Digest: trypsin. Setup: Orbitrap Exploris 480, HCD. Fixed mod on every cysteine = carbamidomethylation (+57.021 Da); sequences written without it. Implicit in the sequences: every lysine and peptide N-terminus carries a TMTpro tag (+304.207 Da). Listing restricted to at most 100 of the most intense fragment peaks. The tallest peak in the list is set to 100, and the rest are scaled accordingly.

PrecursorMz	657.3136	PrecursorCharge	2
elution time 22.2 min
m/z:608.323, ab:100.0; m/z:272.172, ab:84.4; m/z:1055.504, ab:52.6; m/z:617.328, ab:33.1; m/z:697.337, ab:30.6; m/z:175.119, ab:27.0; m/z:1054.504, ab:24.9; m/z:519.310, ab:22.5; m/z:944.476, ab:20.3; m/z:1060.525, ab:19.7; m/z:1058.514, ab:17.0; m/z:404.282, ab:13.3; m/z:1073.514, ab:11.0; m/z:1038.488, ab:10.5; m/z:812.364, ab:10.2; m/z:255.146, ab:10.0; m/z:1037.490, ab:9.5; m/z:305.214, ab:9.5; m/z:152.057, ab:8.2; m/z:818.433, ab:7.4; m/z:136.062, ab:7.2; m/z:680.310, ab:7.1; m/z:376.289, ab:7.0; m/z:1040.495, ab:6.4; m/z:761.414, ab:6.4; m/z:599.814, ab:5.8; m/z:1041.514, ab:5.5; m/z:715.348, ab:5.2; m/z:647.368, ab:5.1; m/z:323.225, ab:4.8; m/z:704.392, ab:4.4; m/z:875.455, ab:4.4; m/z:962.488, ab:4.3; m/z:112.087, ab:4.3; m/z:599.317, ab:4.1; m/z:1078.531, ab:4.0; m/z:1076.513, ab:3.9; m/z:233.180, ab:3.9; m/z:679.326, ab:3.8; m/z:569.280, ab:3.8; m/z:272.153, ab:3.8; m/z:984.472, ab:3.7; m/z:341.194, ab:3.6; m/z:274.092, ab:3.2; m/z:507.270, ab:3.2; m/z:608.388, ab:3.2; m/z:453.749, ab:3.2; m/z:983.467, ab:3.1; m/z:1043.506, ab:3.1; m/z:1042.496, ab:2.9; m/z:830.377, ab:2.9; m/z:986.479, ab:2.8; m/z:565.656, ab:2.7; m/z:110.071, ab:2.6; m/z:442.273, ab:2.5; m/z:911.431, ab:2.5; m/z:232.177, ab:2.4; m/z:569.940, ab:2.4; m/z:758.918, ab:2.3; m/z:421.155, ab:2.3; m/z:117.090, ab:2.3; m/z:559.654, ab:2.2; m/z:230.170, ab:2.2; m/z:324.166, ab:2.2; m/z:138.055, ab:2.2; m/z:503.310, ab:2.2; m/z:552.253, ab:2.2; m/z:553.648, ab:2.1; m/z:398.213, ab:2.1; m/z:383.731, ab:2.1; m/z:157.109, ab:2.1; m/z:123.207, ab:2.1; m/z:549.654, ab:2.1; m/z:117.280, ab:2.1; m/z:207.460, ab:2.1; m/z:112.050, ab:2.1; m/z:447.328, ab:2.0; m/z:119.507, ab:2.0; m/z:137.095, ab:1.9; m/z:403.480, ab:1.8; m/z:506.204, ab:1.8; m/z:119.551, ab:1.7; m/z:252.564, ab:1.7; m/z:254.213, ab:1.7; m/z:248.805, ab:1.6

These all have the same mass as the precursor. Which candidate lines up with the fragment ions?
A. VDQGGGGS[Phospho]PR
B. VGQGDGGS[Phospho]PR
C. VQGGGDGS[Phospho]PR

A = VDQGGGGS[Phospho]PR. The matched b and y ions number 9 for A, 6 for B and 5 for C.

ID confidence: 0.99
Ion assignments: 175.119 y1, 272.172 y2, 404.282 b1, 519.310 b2, 647.368 b3, 704.392 b4, 761.414 b5, 818.433 b6, 875.455 b7, 157.109 y1-H2O, 255.146 y2-NH3, 341.194 y3-H3PO4, 421.155 y3-H2O, 398.213 y4-H3PO4, 569.280 y7-H3PO4, 697.337 y8-H3PO4, 812.364 y9-H3PO4, 944.476 b8-H3PO4, 376.289 a1, 608.323 precursor-H3PO4 2+, 112.087 immonium R-NH3, 305.214 cleaved tag